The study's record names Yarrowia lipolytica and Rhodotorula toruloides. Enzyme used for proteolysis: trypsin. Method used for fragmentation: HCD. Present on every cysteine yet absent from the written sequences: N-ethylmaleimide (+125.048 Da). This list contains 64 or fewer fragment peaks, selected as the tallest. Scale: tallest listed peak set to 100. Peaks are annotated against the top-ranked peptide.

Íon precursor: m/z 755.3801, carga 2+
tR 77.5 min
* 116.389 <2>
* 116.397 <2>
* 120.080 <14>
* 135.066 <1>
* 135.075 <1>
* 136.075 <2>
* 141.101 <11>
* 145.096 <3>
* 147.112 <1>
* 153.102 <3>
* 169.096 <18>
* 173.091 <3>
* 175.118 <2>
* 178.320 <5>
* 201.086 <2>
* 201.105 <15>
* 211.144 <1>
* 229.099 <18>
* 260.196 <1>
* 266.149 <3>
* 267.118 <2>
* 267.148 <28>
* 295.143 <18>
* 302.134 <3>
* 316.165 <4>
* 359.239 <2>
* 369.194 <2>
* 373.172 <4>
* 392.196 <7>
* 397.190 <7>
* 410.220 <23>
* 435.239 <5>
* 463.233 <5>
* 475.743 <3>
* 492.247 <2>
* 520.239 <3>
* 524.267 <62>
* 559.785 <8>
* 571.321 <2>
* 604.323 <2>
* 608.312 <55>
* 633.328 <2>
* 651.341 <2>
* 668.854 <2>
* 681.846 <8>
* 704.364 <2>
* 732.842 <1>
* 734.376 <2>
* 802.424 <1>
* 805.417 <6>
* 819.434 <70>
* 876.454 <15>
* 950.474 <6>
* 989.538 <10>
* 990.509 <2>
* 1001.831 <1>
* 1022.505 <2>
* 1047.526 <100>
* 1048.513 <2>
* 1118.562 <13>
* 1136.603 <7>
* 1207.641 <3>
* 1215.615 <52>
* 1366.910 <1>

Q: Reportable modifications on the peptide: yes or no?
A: No.

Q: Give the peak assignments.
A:
y1 175.12
y3 359.24
y5 651.34
y7 819.43
y7^2 410.22
y8 950.47
y8^2 475.74
y9 1047.53
y9^2 524.27
y10 1118.56
y10^2 559.79
y11 1215.62
y11^2 608.31
y12^2 681.85
b2 295.14
b3 392.20
b4 463.23
y5-18 633.33
y6-18 704.36
a2 267.15
a4 435.24
internal PA-28 141.10
internal PA 169.10
internal EA-28 173.09
internal EA 201.09
internal PM-28 201.11
internal PM 229.10
internal PAP 266.15
internal FPA 316.17
internal PAPM 397.19
imm F 120.08
imm Y 136.08

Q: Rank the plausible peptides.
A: FFPAPMPAYEALR (99%)

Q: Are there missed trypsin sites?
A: None present.

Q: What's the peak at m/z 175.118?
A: Peak at m/z 175.118, assigned y1: the last residue (R), charge 1+.